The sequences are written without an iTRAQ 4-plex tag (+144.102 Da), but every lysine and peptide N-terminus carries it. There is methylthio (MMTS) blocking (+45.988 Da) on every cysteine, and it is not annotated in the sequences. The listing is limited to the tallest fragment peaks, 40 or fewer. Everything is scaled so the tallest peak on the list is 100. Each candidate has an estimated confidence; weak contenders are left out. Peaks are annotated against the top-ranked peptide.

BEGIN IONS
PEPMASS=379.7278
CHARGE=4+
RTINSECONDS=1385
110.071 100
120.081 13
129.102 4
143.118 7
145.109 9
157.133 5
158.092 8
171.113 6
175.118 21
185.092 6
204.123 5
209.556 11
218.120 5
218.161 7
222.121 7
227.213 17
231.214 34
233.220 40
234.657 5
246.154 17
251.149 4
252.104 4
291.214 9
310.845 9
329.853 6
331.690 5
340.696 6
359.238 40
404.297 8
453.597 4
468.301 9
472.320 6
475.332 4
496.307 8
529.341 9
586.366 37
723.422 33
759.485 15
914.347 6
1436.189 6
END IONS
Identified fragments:
110.071: imm(H)
143.118: int(GI-CO)
145.109: whole tag
158.092: y1-NH3
171.113: int(GI)
175.118: y1
185.092: int(PS)
218.161: a1
246.154: b1
251.149: int(LH)
310.845: b7+++
329.853: b8+++
331.690: b5-H2O++
340.696: b5++
359.238: b2
468.301: a3
472.320: y4
529.341: y5
586.366: y6
723.422: y7
Proposed sequence: TLHPSIHGGILAR (0.99)
Elemental formula: C65[13C]3H114N21[15N]O17
Calculated mass: 1514.8803 Da
Backbone bonds with an ion: 8 of 12
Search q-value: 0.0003
Observed mass: 1514.882 Da
Order not shown by the fragments: H3-S5, I10-A12

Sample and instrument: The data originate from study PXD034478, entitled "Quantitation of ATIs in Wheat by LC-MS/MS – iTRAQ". The study's record names Triticum aestivum and Triticum turgidum subsp. durum. Flour extracted with 50% 1-propanol/Tris/DTT (total extractable protein), acetone precipitation, trypsin digestion, iTRAQ 4-plex labelling, high-pH RP fractionation into 12 fractions, nanoLC on PepMap C18 with Q Exactive HF DDA. Sample details: material: wholemeal flour (grain); extract: total extractable protein (50% 1-propanol, Tris-HCl, DTT), tryptic peptides; itraq mix: control cultivar (114, 116) and ATI-silenced line (115, 117). Peptides were generated by digestion with trypsin. Mass spectrometer: Q Exactive HF.